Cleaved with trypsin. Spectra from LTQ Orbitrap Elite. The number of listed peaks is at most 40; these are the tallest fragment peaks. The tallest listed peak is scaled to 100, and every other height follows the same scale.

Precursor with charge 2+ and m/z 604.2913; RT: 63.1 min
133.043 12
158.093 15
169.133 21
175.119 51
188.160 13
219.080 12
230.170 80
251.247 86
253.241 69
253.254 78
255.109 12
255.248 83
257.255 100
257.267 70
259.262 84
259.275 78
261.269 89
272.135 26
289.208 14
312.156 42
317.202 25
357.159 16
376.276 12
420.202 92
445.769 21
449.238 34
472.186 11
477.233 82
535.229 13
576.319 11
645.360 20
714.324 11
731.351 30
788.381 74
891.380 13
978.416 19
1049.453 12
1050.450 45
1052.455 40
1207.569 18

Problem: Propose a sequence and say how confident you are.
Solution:
#1 (tmt)-SC(cam)PVDMNR (prob. 0.99)

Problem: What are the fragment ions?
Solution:
175.119	y1
420.202	y3
535.229	y4
731.351	y6
891.380	y7
317.202	b1
477.233	b2
788.381	b5
158.093	y1-NH3
272.135	y2-NH3
714.324	y6-NH3
289.208	a1
449.238	a2
1207.569	prec
312.156	internal PVD
357.159	internal C(cam)PV
472.186	internal C(cam)PVD
133.043	C(cam) immonium
230.170	tag ion

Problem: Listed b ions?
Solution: b1, b2 and b5.